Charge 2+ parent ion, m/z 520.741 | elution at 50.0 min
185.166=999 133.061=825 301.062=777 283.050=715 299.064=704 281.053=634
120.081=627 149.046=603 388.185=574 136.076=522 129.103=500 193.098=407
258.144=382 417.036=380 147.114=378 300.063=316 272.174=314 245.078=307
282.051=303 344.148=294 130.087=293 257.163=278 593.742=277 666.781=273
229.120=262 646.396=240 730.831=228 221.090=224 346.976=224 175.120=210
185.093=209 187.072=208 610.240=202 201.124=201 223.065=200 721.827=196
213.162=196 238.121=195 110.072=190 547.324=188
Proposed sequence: GYGFEVPSAN (prob. 0.90)
Modifications: none; Elemental formula: C47H65N11O16; Share of listed intensity explained: 22%; Backbone bonds with an ion: 3 of 9; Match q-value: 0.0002; Stretches of unproven order: G1-Y2, G3-V6, P7-A9
Matched peaks: imm. F (120.081), y1 (133.061), imm. Y (136.076), y2-NH3 (187.072), a2 (193.098), b2 (221.090), y4 (388.185)

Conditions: This one is from Saccharomyces cerevisiae. Sample details: material: mitochondria; genotype: fmp40 deletion; method: Orbitrap Exploris 480, DDA positive mode. The peptides come from proteins digested with trypsin. The fragmentation method was HCD.